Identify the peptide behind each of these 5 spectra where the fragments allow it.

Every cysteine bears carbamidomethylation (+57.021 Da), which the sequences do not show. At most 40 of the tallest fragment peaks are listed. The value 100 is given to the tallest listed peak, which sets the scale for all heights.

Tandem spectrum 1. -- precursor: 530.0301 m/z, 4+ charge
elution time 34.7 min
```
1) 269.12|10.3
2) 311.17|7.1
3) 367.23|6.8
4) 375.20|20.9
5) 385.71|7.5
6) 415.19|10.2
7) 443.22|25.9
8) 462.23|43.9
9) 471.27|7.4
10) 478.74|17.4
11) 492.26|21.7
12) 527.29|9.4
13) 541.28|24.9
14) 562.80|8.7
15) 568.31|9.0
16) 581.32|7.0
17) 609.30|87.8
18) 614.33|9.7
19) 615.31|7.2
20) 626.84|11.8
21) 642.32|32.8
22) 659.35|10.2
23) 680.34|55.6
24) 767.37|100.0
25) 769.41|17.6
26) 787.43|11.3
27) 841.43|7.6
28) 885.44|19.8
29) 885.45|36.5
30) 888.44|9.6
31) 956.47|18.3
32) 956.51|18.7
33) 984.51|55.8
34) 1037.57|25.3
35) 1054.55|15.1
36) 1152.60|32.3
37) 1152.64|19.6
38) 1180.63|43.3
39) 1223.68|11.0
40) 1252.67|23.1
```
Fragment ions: 269.12 is b2-NH3, 375.20 is y3, 385.71 is b6++, 415.19 is b3, 443.22 is b7++, 462.23 is y4, 541.28 is b9++, 568.31 is y16+++, 609.30 is y5, 614.33 is a5, 642.32 is b5, 680.34 is y6, 767.37 is y7, 885.44 is b7, 956.51 is a8, 984.51 is b8, 1152.64 is a10, 1180.63 is b10
Likeliest peptide: REENLKDVPVAVSAFSAER (99%)

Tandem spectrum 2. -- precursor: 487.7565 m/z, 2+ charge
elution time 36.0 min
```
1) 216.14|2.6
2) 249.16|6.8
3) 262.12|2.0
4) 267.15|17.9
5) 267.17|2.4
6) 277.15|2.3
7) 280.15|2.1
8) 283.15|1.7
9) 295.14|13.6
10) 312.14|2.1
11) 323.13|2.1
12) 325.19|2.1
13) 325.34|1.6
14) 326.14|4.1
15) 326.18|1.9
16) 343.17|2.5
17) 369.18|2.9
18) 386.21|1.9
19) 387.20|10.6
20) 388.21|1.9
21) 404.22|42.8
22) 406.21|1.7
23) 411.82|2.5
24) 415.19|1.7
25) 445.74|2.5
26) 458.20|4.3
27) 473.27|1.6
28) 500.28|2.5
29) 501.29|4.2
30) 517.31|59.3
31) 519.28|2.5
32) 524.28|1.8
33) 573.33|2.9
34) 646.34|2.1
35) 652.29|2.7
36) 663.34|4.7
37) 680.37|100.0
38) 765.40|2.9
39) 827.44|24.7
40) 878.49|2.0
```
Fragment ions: 249.16 is int(YL-CO), 267.15 is a2, 277.15 is int(YL), 295.14 is b2, 386.21 is y4-H2O, 387.20 is y4-NH3, 404.22 is y4, 458.20 is b3, 500.28 is y5-NH3, 517.31 is y5, 663.34 is y6-NH3, 680.37 is y6, 827.44 is y7
Likeliest peptide: FFYLGATR (99%)

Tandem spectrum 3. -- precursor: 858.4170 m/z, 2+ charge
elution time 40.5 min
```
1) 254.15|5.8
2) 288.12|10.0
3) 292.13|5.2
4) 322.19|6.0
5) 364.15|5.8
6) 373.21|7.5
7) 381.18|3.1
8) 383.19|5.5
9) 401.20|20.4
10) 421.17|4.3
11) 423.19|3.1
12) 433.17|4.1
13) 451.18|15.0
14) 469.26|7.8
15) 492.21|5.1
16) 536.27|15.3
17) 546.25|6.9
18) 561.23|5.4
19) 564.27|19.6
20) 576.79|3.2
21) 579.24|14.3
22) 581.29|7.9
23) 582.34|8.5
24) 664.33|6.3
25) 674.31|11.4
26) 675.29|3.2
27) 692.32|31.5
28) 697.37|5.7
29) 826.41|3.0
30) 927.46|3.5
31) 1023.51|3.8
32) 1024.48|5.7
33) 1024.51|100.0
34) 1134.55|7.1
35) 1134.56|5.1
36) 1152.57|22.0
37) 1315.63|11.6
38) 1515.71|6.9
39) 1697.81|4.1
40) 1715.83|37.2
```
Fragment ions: 254.15 is b3-H2O, 288.12 is int(SAE), 292.13 is int(YQ), 322.19 is y2, 364.15 is int(AEY), 373.21 is a4, 383.19 is b4-H2O, 401.20 is b4, 421.17 is int(EYQ), 451.18 is int(SAEY), 469.26 is y3, 492.21 is int(AEYQ), 536.27 is a5, 546.25 is b5-H2O, 564.27 is b5, 576.79 is y9++, 582.34 is y4, 664.33 is a6, 674.31 is b6-H2O, 675.29 is b6-NH3, 692.32 is b6, 697.37 is y5, 826.41 is y6, 927.46 is y7, 1024.51 is y8, 1134.56 is y9-H2O, 1152.57 is y9, 1315.63 is y10, 1515.71 is y12, 1715.83 is parent
Likeliest peptide: ISAEYQPTEDLFFR (50%) or LSAEYQPTEDLFFR (50%)
The I/L forms fit the peaks equally well.

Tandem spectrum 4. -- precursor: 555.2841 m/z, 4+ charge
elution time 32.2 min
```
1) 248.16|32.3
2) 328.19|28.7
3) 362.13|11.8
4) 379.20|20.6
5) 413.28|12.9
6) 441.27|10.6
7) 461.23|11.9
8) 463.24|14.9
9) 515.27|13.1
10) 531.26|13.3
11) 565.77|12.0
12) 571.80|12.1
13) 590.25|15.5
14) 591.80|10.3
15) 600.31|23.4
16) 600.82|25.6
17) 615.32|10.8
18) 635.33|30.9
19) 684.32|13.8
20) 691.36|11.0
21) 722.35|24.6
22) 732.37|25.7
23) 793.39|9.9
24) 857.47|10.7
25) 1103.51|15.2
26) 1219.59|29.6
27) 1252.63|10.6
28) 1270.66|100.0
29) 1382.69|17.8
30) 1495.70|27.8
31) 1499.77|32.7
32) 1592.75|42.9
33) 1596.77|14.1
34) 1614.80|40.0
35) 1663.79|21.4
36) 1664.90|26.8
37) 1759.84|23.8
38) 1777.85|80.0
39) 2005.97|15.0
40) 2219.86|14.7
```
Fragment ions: 248.16 is y2, 328.19 is b3, 379.20 is y3, 413.28 is a4, 441.27 is b4, 461.23 is y4-NH3, 515.27 is y9++, 571.80 is y10++, 591.80 is y11-NH3++, 600.31 is y11++, 600.82 is y11++ isotope, 615.32 is y5, 691.36 is y13-NH3++, 793.39 is b15-H2O++, 857.47 is y7, 1252.63 is y12-H2O, 1270.66 is y12, 1499.77 is y14, 1596.77 is y15-H2O, 1614.80 is y15, 1759.84 is y16-H2O, 1777.85 is y16, 2005.97 is y18
Likeliest peptide: VLDIYDTQAGLGDKNHVMTK (99%)

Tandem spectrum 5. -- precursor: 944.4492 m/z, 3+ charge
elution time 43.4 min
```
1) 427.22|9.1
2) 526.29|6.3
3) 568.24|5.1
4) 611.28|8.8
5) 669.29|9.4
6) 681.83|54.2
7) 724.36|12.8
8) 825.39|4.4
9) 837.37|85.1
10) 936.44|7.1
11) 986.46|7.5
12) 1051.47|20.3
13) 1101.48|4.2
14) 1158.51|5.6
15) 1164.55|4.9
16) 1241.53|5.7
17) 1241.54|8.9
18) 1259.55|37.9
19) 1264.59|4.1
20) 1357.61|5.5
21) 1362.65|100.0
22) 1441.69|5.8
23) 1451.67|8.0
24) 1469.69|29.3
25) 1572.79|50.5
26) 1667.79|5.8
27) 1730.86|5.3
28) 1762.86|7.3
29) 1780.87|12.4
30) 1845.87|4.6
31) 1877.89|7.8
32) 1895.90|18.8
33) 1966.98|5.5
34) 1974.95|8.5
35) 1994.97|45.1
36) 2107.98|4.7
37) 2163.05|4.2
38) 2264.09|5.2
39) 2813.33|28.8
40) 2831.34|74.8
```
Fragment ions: 427.22 is int(PTLD), 526.29 is int(PTLDV), 568.24 is y4, 611.28 is b6, 681.83 is y12++, 724.36 is b7, 825.39 is b16-H2O++, 837.37 is y7, 936.44 is y8, 986.46 is b9, 1051.47 is y9, 1101.48 is b10, 1158.51 is b11, 1164.55 is y10, 1241.54 is b12-H2O, 1259.55 is b12, 1362.65 is y12, 1441.69 is a14, 1451.67 is b14-H2O, 1469.69 is b14, 1572.79 is y14, 1667.79 is b16, 1730.86 is y16, 1762.86 is b17-H2O, 1780.87 is b17, 1845.87 is y17, 1877.89 is b18-H2O, 1895.90 is b18, 1966.98 is a19, 1974.95 is y18-H2O, 1994.97 is b19, 2107.98 is y19, 2163.05 is b21, 2264.09 is b22, 2831.34 is parent
Likeliest peptide: GHTDTVIDFDGTPLPTLDVPATYDDR (99%)

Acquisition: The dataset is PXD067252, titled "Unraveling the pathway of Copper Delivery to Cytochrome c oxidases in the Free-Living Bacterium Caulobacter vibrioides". Material from Caulobacter vibrioides NA1000 was analysed. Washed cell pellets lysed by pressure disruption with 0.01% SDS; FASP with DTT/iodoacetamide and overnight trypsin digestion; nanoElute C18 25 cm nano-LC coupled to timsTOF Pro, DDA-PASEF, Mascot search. Digest: trypsin. The mass spectrometer was timsTOF Pro.